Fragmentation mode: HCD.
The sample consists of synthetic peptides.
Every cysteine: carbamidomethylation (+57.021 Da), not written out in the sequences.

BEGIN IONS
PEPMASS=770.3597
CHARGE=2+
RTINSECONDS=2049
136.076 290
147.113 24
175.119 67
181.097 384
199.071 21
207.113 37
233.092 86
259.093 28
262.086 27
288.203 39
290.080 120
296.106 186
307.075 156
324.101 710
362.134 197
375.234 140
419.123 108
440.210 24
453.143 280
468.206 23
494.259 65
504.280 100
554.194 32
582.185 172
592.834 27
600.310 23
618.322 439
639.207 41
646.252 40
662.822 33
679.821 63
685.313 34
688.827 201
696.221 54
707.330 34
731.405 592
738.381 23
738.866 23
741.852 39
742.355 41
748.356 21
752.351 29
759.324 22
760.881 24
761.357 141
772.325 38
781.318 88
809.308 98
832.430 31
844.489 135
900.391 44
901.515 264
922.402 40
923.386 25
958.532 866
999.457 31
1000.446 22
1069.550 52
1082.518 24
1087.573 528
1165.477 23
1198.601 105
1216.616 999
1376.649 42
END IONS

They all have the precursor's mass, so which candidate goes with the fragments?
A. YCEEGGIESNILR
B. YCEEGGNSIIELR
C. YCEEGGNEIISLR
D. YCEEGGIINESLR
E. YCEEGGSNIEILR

D = YCEEGGIINESLR. The matched b and y ions number 16 for A, 14 for B, 16 for C, 20 for D and 14 for E.

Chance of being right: 99%
Fragment ions:
175.119	y1 +R
288.203	y2 +L
375.234	y3 +S
504.280	y4 +E
618.322	y5 +N
731.405	y6 +I
844.489	y7 +I
901.515	y8 +G
958.532	y9 +G
1087.573	y10 +E
1216.616	y11 +E
1376.649	y12 +C
688.827	y12++
324.101	b2 +YC
453.143	b3 +E
582.185	b4 +E
639.207	b5 +G
809.308	b7 +GI
922.402	b8 +I
1165.477	b10 +NE
600.310	y5-H2O
1198.601	y11-H2O
679.821	y12-H2O++
296.106	a2
554.194	a4
781.318	a7
761.357	p-H2O++
259.093	int(EE)
262.086	int(CE-CO)
290.080	int(CE)
419.123	int(CEE)
136.076	Y immonium